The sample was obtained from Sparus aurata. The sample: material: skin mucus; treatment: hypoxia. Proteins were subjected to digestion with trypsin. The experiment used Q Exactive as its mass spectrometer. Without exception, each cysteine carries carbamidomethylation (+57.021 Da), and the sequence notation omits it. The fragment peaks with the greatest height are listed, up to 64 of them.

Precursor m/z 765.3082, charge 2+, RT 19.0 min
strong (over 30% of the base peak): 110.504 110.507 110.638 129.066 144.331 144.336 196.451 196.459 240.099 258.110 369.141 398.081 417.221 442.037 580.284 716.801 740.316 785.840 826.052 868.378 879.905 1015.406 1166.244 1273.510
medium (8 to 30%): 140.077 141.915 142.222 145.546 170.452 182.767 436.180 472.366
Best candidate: EQEQM(+15.99)QCYNQR
Posterior probability: 99%
Formula: C59H92N20O24S2 | Precursor error: -1.1 ppm | Explained intensity: 31% | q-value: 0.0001 | Protein: non-specific serine/threonine protein kinase (STK10, A0A671X4Z8) | Protein's organism: Sparus aurata | Observed mass: 1528.602 Da | Residues whose order the peaks leave open: E1-Q2, E3-Q4, N9-R11
Marked peaks:
240.099: b2-H2O
258.110: b2
369.141: b3-H2O
417.221: y3
580.284: y4
740.316: y5
868.378: y6
1015.406: y7